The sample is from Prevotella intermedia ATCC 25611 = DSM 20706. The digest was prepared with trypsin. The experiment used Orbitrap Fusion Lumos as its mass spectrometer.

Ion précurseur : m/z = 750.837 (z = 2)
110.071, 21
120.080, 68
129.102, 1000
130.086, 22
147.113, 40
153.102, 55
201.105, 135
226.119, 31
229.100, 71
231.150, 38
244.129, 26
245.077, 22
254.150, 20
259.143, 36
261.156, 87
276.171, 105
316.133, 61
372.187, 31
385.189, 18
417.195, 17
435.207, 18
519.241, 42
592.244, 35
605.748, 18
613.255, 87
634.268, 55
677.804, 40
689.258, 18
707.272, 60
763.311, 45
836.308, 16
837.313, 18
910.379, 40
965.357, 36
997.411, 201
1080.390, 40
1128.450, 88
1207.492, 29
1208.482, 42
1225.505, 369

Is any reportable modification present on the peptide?
No reportable modification.

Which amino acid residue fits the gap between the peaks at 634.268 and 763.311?
Here the gap is 129.043, a match for glutamate (E) with its residue mass of 129.043.

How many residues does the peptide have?
It has 12 residues.

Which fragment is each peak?
147.11 -> y1, 261.16 -> y2, 519.24 -> y4, 634.27 -> y5, 763.31 -> y6, 910.38 -> y7, 997.41 -> y8, 1128.45 -> y9, 1225.51 -> y10, 613.26 -> y10 2+, 276.17 -> b2, 129.10 -> y1-H2O, 130.09 -> y1-NH3, 244.13 -> y2-NH3, 372.19 -> y3-H2O, 1207.49 -> y10-H2O, 1208.48 -> y10-NH3, 259.14 -> b2-NH3, 201.11 -> int(PM-CO), 229.10 -> int(PM), 245.08 -> int(ED), 316.13 -> int(PMS), 592.24 -> int(PMSFE), 707.27 -> int(PMSFED), 120.08 -> immonium F

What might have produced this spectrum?
FKPMSFEDEENK 99%

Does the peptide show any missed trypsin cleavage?
Zero missed sites.

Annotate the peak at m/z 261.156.
Peak m/z 261.156 -> y2: the last 2 residues (NK), charge 1+.

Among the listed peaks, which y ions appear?
y1, y2, y4, y5, y6, y7, y8, y9 and y10.

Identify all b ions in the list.
b2.